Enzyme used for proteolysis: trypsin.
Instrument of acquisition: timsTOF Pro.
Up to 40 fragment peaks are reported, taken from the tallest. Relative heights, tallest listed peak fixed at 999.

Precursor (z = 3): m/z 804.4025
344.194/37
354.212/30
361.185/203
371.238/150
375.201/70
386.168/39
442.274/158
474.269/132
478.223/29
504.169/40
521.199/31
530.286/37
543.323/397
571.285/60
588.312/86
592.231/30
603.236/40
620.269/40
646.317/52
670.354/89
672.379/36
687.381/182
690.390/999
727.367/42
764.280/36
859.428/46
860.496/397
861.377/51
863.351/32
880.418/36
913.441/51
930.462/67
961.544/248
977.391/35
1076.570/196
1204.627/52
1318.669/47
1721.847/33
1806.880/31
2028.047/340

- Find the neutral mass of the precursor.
  It comes to 2410.186 Da, via (m/z − 1.00728) × 3.

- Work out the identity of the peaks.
  y3-NH3 (354.212); b3 (361.185); y3 (371.238); internal FIN (375.201); internal NVGD (386.168); y4 (442.274); b4 (474.269); internal YNQD (521.199); y5 (543.323); b5-NH3 (571.285); b5 (588.312); b6-NH3 (670.354); y6-H2O (672.379); b6 (687.381); y6 (690.390); b7-NH3 (727.367); b8 (859.428); y8 (860.496); b9-NH3 (913.441); b9 (930.462); y9 (961.544); y10 (1076.570); y11 (1204.627); y12 (1318.669)

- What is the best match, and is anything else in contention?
  NVFINVGDAYNQDTGIFTAPVR
Match confidence: firm, 99%

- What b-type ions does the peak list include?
  b3, b4, b5, b6, b8 and b9.

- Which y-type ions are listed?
  y3, y4, y5, y6, y8, y9, y10, y11 and y12.